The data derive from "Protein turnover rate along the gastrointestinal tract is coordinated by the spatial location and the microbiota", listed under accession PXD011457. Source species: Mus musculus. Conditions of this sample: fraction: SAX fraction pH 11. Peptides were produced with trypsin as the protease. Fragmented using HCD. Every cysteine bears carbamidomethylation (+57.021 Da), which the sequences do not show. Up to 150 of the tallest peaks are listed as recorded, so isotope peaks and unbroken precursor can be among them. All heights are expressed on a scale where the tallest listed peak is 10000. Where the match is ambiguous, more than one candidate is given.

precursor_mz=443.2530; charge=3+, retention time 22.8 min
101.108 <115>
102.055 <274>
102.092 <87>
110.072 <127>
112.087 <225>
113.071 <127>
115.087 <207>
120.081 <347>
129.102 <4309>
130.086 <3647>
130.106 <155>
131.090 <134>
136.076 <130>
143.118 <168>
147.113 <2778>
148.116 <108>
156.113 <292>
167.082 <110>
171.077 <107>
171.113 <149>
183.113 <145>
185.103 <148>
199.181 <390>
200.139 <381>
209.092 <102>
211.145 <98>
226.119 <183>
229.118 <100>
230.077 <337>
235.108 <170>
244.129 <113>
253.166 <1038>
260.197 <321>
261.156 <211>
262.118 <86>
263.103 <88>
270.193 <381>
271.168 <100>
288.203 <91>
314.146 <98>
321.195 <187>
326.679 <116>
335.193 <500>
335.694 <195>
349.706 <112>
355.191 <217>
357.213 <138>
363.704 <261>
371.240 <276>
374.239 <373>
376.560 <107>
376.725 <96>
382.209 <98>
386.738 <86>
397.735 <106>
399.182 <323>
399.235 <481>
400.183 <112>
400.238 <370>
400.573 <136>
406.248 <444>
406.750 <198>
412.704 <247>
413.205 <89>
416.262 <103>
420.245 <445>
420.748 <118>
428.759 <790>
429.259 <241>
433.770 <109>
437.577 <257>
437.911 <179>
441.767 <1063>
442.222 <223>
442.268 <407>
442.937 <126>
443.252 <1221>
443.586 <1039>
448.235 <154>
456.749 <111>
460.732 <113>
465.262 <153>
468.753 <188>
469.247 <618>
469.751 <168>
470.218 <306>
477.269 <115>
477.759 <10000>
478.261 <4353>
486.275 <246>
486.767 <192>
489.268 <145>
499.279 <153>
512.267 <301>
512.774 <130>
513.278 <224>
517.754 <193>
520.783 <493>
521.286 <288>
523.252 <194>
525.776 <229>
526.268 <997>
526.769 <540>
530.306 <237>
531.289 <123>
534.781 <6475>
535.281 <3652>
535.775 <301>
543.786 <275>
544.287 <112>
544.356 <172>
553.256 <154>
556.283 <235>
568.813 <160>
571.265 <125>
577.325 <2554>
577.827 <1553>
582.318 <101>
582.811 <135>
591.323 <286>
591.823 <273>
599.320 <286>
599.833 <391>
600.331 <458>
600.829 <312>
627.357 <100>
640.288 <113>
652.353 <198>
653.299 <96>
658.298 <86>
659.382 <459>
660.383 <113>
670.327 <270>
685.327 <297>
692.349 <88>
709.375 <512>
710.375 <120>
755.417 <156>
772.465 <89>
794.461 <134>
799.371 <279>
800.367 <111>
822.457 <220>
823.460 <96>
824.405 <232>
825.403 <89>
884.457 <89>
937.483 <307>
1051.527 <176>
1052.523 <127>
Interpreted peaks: 477.759 b8++, 534.781 b9++, 478.261 b8++ iso1, 129.102 y1-H2O, 535.281 b9++ iso1, 130.086 y1-NH3, 147.113 y1, 443.252 prec+++, 443.586 prec+++ iso1, 253.166 b2-NH3, 526.268 b9-NH3++, 469.247 b8-NH3++, 526.769 b9-NH3++ iso1, 709.375 b6-NH3, 335.193 b5++, 520.783 y9-H2O++, 399.235 b3, 420.245 b7++, 270.193 b2, 374.239 y3, 230.077 internal DN, 260.197 y2, 937.483 b8-NH3, 521.286 y9-H2O++ iso1, 591.323 b10++, 599.320 y10-NH3++, 371.240 a3, 102.055 immonium E, 591.823 b10++ iso1, 363.704 b6++, 437.577 prec-NH3+++, 525.776 b9-H2O++, 112.087 immonium R-NH3, 513.278 b4, 822.457 b7-NH3, 355.191 b6-NH3++, 652.353 b5-NH3, 335.694 b5++ iso1, 468.753 b8-H2O++, 437.911 prec-NH3+++ iso1, 1051.527 b9-NH3, 143.118 internal GL-CO, 469.751 b8-NH3++ iso1, 130.106 y1-H2O iso1, 465.262 y8++, 171.113 internal GL, 489.268 y4, 357.213 y3-NH3, 582.811 b10-NH3++, 131.090 y1-NH3 iso1, 1052.523 b9-NH3 iso1, 710.375 b6-NH3 iso1, 420.748 b7++ iso1, 326.679 b5-NH3++, 101.108 immonium K, 400.183 internal GLDN, 456.749 y8-NH3++, 148.116 y1 iso1, 582.318 b10-H2O++, 229.118 internal LD, 382.209 b3-NH3, 823.460 b7-NH3 iso1
Possible identities:
- IRENRGLDNLK (99%)
Modifications: none
Precursor error: +0.3 ppm
Backbone bonds with an ion: 9 of 10
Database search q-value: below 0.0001
From protein: Hexokinase-2 (Hk2, O08528)
Protein positions: 845-855
Order not shown by the fragments: I1-R2